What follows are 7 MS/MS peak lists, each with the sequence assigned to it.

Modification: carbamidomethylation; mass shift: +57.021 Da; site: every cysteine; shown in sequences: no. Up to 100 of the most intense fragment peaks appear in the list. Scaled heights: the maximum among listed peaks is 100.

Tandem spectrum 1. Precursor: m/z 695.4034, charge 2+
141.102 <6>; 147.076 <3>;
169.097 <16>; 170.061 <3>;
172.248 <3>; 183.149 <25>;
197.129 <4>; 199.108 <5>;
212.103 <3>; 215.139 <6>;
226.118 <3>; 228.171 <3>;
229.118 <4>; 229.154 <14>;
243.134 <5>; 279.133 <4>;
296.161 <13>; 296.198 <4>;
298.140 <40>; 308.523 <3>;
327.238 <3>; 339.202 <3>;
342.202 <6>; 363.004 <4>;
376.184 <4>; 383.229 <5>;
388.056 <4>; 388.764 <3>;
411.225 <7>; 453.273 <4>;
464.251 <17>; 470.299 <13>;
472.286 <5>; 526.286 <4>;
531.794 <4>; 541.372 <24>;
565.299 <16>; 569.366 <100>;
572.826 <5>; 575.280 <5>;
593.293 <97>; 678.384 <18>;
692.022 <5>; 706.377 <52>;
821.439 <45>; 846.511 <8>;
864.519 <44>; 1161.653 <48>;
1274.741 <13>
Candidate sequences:
* KVELVPPTPAEIP	99%
Assigned peaks:
m/z 229.154: y2+ +IP
m/z 526.286: y5+ +PAE
m/z 821.439: y8+ +PPT
m/z 228.171: b2+ +KV
m/z 470.299: b4+ +EL
m/z 569.366: b5+ +V
m/z 864.519: b8+ +PPT
m/z 1161.653: b11+ +PAE
m/z 1274.741: b12+ +I
m/z 411.225: y4-H2O+
m/z 706.377: y7-H2O+
m/z 339.202: b3-H2O+
m/z 453.273: b4-NH3+
m/z 846.511: b8-H2O+
m/z 472.286: b9-H2O++
m/z 541.372: a5+
m/z 141.102: int PA-CO
m/z 169.097: int PA
m/z 197.129: int VP
m/z 199.108: int PT
m/z 215.139: int EL-CO
m/z 229.118: int VE
m/z 243.134: int EL
m/z 296.161: int PPT
m/z 298.140: int PAE
m/z 342.202: int VEL
m/z 464.251: int PPTPA
m/z 593.293: int PPTPAE

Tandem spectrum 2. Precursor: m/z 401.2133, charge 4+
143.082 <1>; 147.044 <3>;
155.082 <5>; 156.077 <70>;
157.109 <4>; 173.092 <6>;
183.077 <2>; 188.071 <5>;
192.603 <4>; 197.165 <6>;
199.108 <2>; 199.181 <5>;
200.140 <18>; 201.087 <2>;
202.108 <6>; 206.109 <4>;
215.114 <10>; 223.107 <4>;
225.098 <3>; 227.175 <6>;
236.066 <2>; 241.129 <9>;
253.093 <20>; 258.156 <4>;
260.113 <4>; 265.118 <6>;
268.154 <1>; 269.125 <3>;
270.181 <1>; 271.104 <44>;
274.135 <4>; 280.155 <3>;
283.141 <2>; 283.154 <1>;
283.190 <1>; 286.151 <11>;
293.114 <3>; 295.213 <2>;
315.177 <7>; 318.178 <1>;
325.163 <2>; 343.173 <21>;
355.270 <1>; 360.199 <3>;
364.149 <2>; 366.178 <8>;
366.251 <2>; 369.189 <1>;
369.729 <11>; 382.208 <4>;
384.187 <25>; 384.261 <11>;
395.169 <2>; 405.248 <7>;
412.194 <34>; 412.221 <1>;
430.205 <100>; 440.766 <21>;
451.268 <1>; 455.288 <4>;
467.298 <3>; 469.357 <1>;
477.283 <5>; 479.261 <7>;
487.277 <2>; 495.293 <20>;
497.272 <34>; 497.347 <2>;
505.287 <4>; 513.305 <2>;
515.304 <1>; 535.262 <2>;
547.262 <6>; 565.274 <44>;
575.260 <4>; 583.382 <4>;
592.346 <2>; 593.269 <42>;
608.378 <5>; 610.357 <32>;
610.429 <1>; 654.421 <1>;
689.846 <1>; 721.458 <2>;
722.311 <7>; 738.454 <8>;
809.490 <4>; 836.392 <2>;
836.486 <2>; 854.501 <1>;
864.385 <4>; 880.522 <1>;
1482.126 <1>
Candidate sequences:
* REGSYEAAKILLDH	85%
* REGSYEAAKLLLDH	15%
Leucine and isoleucine cannot be told apart here.
Assigned peaks (first sequence):
m/z 156.077: y1+ +H
m/z 271.104: y2+ +D
m/z 384.187: y3+ +L
m/z 497.272: y4+ +L
m/z 610.357: y5+ +I
m/z 738.454: y6+ +K
m/z 369.729: y6++
m/z 809.490: y7+ +A
m/z 405.248: y7++
m/z 880.522: y8+ +A
m/z 440.766: y8++
m/z 505.287: y9++ +E
m/z 286.151: b2+ +RE
m/z 343.173: b3+ +G
m/z 430.205: b4+ +S
m/z 593.269: b5+ +Y
m/z 722.311: b6+ +E
m/z 864.385: b8+ +AA
m/z 369.189: b10+++ +KI
m/z 253.093: y2-H2O+
m/z 366.178: y3-H2O+
m/z 479.261: y4-H2O+
m/z 592.346: y5-H2O+
m/z 269.125: b2-NH3+
m/z 325.163: b3-H2O+
m/z 412.194: b4-H2O+
m/z 575.260: b5-H2O+
m/z 258.156: a2+
m/z 315.177: a3+
m/z 565.274: a5+
m/z 836.392: a8+
m/z 143.082: int AA
m/z 173.092: int EA-CO
m/z 183.077: int EA-H2O
m/z 199.181: int IL-CO
m/z 200.140: int AK
m/z 201.087: int EA
m/z 227.175: int IL
m/z 265.118: int YE-CO
m/z 293.114: int YE
m/z 355.270: int KIL
m/z 364.149: int YEA
m/z 384.261: int AAKI
m/z 455.288: int ILLD

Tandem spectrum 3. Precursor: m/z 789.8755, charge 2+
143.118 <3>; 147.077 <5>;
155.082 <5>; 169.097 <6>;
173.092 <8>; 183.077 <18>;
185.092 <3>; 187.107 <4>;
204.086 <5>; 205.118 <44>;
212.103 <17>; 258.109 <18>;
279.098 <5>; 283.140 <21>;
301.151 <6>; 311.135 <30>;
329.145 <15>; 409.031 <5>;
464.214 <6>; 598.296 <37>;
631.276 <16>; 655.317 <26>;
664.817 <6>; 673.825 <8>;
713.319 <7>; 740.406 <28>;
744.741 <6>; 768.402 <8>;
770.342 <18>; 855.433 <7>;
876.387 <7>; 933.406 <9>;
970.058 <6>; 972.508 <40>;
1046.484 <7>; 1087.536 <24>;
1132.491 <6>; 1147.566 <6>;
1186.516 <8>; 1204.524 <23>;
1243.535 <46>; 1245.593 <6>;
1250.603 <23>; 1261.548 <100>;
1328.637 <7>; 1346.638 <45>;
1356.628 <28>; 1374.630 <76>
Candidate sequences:
* EAGAYDGPRTADGIVS	90%
Assigned peaks:
m/z 205.118: y2+ +VS
m/z 972.508: y10+
m/z 1087.536: y11+ +D
m/z 1250.603: y12+ +Y
m/z 258.109: b3+ +EAG
m/z 329.145: b4+ +A
m/z 1204.524: b12+
m/z 1261.548: b13+ +G
m/z 631.276: b13++
m/z 1374.630: b14+ +I
m/z 187.107: y2-H2O+
m/z 183.077: b2-H2O+
m/z 311.135: b4-H2O+
m/z 1186.516: b12-H2O+
m/z 1243.535: b13-H2O+
m/z 1356.628: b14-H2O+
m/z 173.092: a2+
m/z 301.151: a4+
m/z 1346.638: a14+
m/z 155.082: int GP
m/z 279.098: int YD
m/z 598.296: int PRTADG

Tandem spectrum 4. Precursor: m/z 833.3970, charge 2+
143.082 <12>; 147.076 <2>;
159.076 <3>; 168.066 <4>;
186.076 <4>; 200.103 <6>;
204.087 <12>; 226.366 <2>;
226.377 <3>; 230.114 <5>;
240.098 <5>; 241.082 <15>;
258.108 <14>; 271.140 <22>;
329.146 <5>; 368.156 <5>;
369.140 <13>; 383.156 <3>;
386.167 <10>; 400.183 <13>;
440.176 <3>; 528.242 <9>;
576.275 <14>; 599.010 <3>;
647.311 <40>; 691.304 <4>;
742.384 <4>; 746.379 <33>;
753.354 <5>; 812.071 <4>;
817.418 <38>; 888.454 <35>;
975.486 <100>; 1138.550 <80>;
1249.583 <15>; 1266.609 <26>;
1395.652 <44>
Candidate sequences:
* AAQEQYSAAVARGESAG	99%
Assigned peaks:
m/z 147.076: y2+ +AG
m/z 576.275: y6+
m/z 647.311: y7+ +A
m/z 746.379: y8+ +V
m/z 817.418: y9+ +A
m/z 888.454: y10+ +A
m/z 975.486: y11+ +S
m/z 1138.550: y12+ +Y
m/z 1266.609: y13+ +Q
m/z 1395.652: y14+ +E
m/z 143.082: b2+ +AA
m/z 271.140: b3+ +Q
m/z 400.183: b4+ +E
m/z 528.242: b5+ +Q
m/z 691.304: b6+ +Y
m/z 1249.583: y13-NH3+
m/z 753.354: y15-H2O++
m/z 383.156: b4-NH3+
m/z 159.076: int SA
m/z 200.103: int AQ
m/z 230.114: int SAA
m/z 240.098: int QE-H2O
m/z 258.108: int QE
m/z 329.146: int AQE
m/z 368.156: int QEQ-H2O
m/z 386.167: int QEQ

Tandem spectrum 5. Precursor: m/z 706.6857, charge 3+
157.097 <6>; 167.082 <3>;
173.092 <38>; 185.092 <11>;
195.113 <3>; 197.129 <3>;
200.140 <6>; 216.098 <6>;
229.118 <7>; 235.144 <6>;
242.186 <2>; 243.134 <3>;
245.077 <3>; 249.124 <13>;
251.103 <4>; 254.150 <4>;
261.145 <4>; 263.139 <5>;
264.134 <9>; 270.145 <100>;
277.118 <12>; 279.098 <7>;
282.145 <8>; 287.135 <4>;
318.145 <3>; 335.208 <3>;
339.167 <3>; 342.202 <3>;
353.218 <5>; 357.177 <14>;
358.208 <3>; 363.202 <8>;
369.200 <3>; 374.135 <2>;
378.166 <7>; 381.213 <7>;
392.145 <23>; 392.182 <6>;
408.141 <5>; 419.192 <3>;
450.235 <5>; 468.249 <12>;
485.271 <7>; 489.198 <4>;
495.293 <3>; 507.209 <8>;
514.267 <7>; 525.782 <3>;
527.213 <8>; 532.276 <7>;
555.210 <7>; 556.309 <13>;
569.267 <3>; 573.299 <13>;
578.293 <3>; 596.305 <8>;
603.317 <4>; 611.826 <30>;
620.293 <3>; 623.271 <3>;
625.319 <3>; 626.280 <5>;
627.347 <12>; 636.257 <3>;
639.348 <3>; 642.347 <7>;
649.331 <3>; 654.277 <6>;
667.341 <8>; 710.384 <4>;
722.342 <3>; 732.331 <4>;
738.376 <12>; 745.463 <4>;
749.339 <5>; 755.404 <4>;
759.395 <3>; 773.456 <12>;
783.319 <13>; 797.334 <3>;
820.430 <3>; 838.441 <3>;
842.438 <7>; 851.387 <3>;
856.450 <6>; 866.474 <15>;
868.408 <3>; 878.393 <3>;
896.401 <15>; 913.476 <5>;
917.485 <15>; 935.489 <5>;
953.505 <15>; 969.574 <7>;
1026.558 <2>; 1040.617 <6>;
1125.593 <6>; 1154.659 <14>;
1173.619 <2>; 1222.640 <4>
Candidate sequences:
* FEDYVELPPSVSQAAKSPPG	99%
Assigned peaks:
m/z 173.092: y2+ +PG
m/z 270.145: y3+ +P
m/z 357.177: y4+ +S
m/z 485.271: y5+ +K
m/z 556.309: y6+ +A
m/z 627.347: y7+ +A
m/z 755.404: y8+ +Q
m/z 842.438: y9+ +S
m/z 1125.593: y12+ +PSV
m/z 1222.640: y13+ +P
m/z 611.826: y13++
m/z 277.118: b2+ +FE
m/z 392.145: b3+ +D
m/z 555.210: b4+ +Y
m/z 654.277: b5+ +V
m/z 783.319: b6+ +E
m/z 896.401: b7+ +L
m/z 339.167: y4-H2O+
m/z 468.249: y5-NH3+
m/z 738.376: y8-NH3+
m/z 369.200: y8-H2O++
m/z 603.317: y13-NH3++
m/z 374.135: b3-H2O+
m/z 878.393: b7-H2O+
m/z 249.124: a2+
m/z 527.213: a4+
m/z 626.280: a5+
m/z 868.408: a7+
m/z 157.097: int PS-CO
m/z 167.082: int PS-H2O
m/z 185.092: int PS
m/z 195.113: int PP
m/z 200.140: int AK
m/z 216.098: int SQ
m/z 229.118: int VE
m/z 235.144: int YV-CO
m/z 243.134: int EL
m/z 245.077: int ED
m/z 251.103: int DY-CO
m/z 263.139: int YV
m/z 264.134: int PPS-H2O
m/z 279.098: int DY
m/z 282.145: int PPS
m/z 287.135: int SQA
m/z 342.202: int VEL
m/z 358.208: int AAKS
m/z 378.166: int DYV
m/z 381.213: int PPSV
m/z 392.182: int YVE
m/z 408.141: int EDY
m/z 507.209: int EDYV
m/z 596.305: int PPSVSQ

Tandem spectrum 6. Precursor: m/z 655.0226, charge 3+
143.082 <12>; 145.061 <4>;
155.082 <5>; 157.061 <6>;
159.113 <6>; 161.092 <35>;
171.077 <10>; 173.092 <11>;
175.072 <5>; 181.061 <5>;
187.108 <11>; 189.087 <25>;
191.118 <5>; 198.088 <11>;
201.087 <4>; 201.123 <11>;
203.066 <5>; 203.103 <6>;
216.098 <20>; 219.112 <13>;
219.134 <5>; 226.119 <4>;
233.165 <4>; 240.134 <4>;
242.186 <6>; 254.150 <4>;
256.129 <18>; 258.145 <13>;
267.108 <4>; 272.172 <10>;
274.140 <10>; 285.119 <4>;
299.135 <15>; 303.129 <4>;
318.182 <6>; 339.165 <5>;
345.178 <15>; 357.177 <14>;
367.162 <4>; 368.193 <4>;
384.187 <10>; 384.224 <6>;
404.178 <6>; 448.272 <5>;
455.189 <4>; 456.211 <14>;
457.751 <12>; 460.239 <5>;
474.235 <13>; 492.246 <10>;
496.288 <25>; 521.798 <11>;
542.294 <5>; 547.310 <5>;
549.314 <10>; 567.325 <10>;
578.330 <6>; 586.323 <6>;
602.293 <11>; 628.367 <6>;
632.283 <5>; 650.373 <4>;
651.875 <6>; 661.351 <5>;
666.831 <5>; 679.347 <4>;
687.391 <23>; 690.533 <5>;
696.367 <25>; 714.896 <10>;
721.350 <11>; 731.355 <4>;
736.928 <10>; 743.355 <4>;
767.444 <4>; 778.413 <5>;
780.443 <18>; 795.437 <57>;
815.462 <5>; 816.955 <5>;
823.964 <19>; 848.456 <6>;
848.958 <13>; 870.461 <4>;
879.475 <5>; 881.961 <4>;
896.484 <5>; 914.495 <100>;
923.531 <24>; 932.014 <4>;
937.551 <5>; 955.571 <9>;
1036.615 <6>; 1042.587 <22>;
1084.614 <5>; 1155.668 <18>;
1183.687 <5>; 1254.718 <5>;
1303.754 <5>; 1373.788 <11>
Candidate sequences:
* TSQSSVAFIKPGVNKAEVT	99%
Assigned peaks:
m/z 219.134: y2+ +VT
m/z 547.310: y5+ +KAE
m/z 661.351: y6+ +N
m/z 914.495: y9+ +PGV
m/z 457.751: y9++
m/z 1042.587: y10+ +K
m/z 521.798: y10++
m/z 1155.668: y11+ +I
m/z 651.875: y12++ +F
m/z 1373.788: y13+ +A
m/z 687.391: y13++
m/z 736.928: y14++ +V
m/z 780.443: y15++ +S
m/z 823.964: y16++ +S
m/z 189.087: b2+ +TS
m/z 404.178: b4+ +QS
m/z 201.123: y2-H2O+
m/z 896.484: y9-H2O+
m/z 879.475: y17-NH3++
m/z 171.077: b2-H2O+
m/z 299.135: b3-H2O+
m/z 161.092: a2+
m/z 240.134: int SVA-H2O
m/z 254.150: int PGV
m/z 256.129: int SSV-H2O
m/z 258.145: int SVA
m/z 274.140: int SSV
m/z 285.119: int SQS-H2O
m/z 303.129: int SQS
m/z 318.182: int VAF
m/z 345.178: int SSVA
m/z 368.193: int PGVN
m/z 496.288: int PGVNK
m/z 567.325: int PGVNKA

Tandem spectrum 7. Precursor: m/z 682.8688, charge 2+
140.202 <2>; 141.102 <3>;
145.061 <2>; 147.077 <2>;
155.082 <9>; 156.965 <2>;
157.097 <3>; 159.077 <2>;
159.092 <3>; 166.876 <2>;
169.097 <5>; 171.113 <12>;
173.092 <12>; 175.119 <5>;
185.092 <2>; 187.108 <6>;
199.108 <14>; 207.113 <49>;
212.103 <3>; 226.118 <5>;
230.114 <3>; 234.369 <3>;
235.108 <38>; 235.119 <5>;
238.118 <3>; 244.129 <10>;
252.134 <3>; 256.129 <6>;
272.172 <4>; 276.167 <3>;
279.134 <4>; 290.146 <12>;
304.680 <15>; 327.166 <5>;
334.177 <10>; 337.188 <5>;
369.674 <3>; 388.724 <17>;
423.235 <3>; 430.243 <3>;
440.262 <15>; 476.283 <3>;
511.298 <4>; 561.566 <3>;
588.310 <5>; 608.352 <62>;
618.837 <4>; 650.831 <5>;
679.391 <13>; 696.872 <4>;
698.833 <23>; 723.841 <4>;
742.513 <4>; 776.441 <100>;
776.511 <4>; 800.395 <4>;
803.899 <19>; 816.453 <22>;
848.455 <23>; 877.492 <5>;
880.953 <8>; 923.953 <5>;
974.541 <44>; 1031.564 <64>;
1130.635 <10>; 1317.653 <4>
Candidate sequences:
* SFVGPTPAPAPAPR	99%
Assigned peaks:
m/z 175.119: y1+ +R
m/z 272.172: y2+ +P
m/z 440.262: y4+ +PA
m/z 511.298: y5+ +A
m/z 608.352: y6+ +P
m/z 679.391: y7+ +A
m/z 776.441: y8+ +P
m/z 388.724: y8++
m/z 877.492: y9+ +T
m/z 974.541: y10+ +P
m/z 1031.564: y11+ +G
m/z 1130.635: y12+ +V
m/z 235.108: b2+ +SF
m/z 334.177: b3+ +V
m/z 423.235: y4-NH3+
m/z 430.243: y9-H2O++
m/z 207.113: a2+
m/z 141.102: int PA-CO
m/z 155.082: int GP
m/z 157.097: int VG
m/z 169.097: int PA
m/z 171.113: int PT-CO
m/z 199.108: int PT
m/z 238.118: int GPT-H2O
m/z 256.129: int GPT
m/z 337.188: int PAPA

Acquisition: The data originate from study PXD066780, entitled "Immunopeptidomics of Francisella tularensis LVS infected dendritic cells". Take into account that no protease digestion was applied to these peptides. Data acquired on Q Exactive.